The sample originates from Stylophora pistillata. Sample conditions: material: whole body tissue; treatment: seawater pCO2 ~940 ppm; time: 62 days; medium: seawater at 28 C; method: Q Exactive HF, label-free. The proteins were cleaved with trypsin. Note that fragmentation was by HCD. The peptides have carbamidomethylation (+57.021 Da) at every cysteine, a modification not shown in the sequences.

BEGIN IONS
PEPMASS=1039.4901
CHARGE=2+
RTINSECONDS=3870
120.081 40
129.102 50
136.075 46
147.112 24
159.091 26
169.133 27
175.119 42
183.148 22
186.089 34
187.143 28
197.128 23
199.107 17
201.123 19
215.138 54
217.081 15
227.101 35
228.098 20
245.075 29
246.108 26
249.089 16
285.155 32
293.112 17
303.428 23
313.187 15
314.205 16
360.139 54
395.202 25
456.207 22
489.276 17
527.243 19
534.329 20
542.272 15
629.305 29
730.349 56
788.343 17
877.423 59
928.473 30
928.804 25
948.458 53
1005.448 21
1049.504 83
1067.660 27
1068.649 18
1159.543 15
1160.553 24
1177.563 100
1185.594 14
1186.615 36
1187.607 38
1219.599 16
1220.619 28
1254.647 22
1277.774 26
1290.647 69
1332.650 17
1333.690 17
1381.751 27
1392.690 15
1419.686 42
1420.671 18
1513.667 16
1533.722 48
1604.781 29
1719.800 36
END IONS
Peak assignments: 175.119 y1+, 395.202 y3+, 542.272 y4+, 629.305 y5+, 730.349 y6+, 877.423 y7+, 948.458 y8+, 1049.504 y9+, 1177.563 y10+, 1290.647 y11+, 1419.686 y12+, 1533.722 y13+, 1604.781 y14+, 1719.800 y15+, 246.108 b3+, 788.343 b8+, 1159.543 y10-H2O+, 228.098 b3-H2O+, 456.207 b5-H2O+, 527.243 b6-H2O+, 186.089 AN internal, 187.143 TI-CO internal, 197.128 TI-H2O internal, 215.138 TI internal, 120.081 F immonium, 136.075 Y immonium
Sequences that fit:
* SGTIDANELQTAFTSFGYR: probable, 90%
Modified residues: none
Molecular formula: C91H136N24O32
Calculated monoisotopic mass: 2076.9752 Da
Mass error: -4.6 ppm
Intensity explained: 53%
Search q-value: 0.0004
Protein's organism: Stylophora pistillata
Observed mass: 2076.966 Da
Residues the ladder does not order: S1-T3, G17-Y18